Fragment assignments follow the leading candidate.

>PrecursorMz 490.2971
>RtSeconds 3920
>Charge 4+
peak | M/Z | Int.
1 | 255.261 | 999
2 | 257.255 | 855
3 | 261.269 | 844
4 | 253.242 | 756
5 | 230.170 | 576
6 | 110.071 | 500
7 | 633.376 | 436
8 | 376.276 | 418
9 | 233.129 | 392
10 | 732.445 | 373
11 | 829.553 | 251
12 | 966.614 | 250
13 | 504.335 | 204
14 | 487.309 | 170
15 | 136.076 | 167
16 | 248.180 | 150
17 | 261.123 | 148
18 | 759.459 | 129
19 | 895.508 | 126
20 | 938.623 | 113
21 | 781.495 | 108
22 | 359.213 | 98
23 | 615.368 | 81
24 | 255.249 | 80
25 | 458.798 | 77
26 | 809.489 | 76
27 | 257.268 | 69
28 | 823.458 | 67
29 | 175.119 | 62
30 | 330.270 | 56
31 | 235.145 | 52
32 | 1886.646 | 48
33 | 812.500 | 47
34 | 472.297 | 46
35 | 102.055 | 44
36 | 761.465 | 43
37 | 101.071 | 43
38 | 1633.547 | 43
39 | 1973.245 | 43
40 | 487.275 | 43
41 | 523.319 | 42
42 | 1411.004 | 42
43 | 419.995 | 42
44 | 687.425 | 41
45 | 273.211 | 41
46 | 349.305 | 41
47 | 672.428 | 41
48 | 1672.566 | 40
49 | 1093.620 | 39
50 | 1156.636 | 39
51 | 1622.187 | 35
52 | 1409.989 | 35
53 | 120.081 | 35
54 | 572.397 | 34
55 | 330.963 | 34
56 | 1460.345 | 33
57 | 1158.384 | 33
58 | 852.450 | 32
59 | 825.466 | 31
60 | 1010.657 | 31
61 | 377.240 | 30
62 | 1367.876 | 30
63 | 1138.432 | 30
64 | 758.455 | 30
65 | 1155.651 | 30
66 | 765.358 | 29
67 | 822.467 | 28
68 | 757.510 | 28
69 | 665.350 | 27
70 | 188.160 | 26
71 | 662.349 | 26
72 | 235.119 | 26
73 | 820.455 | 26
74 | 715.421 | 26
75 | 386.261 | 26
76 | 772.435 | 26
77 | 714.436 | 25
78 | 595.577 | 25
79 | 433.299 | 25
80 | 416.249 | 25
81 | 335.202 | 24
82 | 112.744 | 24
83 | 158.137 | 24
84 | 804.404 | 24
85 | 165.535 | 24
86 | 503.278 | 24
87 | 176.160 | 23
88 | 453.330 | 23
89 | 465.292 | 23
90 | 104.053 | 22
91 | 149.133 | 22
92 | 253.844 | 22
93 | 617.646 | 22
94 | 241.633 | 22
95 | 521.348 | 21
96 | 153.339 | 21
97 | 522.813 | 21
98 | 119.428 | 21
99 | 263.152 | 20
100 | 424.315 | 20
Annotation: 376.276 y1+ | 504.335 y2+ | 633.376 y3+ | 732.445 y4+ | 895.508 y5+ | 359.213 b1+ | 472.297 b2+ | 829.553 b3+ | 966.614 b4+ | 487.309 y2-NH3+ | 615.368 y3-H2O+ | 714.436 y4-H2O+ | 715.421 y4-NH3+ | 938.623 a4+ | 101.071 immonium Q | 102.055 immonium E | 110.071 immonium H | 136.076 immonium Y | 230.170 intact tag
Peptide call: (tmt)-EIK(tmt)HPYVEQK(tmt)
Confidence in the match: 99%
Formula: C82[13C]12H151N18[15N]3O23
Error: -0.6 ppm
Share of listed intensity explained: 36%
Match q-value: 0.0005
From protein: Caspase family p20 domain-containing protein (MGAL_10B031483, A0A8B6CGE4)
Position in protein: 227-236
Organism: Mytilus galloprovincialis
Neutral mass: 1957.159 Da

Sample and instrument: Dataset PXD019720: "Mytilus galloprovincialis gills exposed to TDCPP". Taxonomy: Mytilus galloprovincialis. The enzyme used for digestion was trypsin. Acquisition instrument: LTQ Orbitrap Elite.